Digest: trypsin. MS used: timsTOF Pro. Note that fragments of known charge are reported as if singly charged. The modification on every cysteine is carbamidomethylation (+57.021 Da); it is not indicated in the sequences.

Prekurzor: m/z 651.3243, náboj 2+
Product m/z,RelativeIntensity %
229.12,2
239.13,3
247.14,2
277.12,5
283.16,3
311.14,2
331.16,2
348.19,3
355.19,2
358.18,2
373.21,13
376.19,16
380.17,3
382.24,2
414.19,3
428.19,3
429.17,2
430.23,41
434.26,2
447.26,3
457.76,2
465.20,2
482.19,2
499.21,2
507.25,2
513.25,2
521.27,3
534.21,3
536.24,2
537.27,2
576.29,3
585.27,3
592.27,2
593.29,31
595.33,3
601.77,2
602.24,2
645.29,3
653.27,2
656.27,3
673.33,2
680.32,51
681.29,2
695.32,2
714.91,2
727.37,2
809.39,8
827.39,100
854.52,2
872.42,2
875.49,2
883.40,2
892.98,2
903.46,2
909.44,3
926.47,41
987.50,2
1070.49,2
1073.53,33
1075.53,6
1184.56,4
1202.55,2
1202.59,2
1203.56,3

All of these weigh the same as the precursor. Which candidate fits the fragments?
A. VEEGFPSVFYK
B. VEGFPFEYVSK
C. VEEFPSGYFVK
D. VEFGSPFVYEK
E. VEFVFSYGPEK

Result: E, VEFVFSYGPEK.

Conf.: near certain, 99%
Fragment ions: 827.39 -> y(7), 680.32 -> y(6), 926.47 -> y(8), 430.23 -> y(4), 1073.53 -> y(9), 593.29 -> y(5), 376.19 -> b(3), 373.21 -> y(3), 809.39 -> y(7)-H2O, 277.12 -> int EF, 1184.56 -> y(10)-H2O, 909.44 -> y(8)-NH3, 414.19 -> y(7)++, 348.19 -> a(3), 229.12 -> b(2), 537.27 -> y(9)++, 358.18 -> b(3)-H2O, 1202.59 -> y(10), 872.42 -> b(7)